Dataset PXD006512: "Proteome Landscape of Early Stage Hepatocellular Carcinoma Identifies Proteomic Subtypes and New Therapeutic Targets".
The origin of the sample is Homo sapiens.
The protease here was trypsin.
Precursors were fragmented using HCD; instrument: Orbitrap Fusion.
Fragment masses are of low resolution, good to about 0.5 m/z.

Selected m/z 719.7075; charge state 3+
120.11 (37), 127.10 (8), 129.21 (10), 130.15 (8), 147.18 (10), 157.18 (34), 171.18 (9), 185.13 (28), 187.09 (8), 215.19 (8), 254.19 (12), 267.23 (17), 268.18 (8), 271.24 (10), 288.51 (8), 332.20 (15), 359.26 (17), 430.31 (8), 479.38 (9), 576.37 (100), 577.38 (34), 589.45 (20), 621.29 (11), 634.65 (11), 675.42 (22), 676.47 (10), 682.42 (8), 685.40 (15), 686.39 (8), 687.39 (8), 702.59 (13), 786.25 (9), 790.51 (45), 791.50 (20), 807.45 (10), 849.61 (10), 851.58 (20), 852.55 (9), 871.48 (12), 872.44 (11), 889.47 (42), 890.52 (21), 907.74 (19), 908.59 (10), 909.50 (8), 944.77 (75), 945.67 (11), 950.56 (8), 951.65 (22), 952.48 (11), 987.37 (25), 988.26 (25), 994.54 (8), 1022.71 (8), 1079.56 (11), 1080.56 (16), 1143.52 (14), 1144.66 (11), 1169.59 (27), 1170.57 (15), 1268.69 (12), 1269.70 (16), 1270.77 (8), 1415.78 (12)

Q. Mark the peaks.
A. 147.18: y(1)+ +K, 332.20: y(4)+ +GGA, 576.37: y(6)+ +PF, 675.42: y(7)+ +V, 790.51: y(8)+ +D, 889.47: y(9)+ +V, 851.58: y(16)++, 951.65: y(18)++ +SL, 987.37: y(19)++ +A, 185.13: b(2)+ +AL, 1169.59: b(11)+, 1268.69: b(12)+ +V, 871.48: y(9)-H2O+, 1080.56: b(10)-H2O+, 157.18: a(2)+, 634.65: b(12)++ or y(18)+++, 120.11: F immonium, 577.38: y(6)+ isotope, 676.47: y(7)+ isotope, 890.52: y(9)+ isotope, 1170.57: b(11)+ isotope

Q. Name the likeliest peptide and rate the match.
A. ALASLM[+15.9949]TYKCAVVDVPFGGAK
Confidence: 0.99

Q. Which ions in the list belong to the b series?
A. b2, b11 and b12.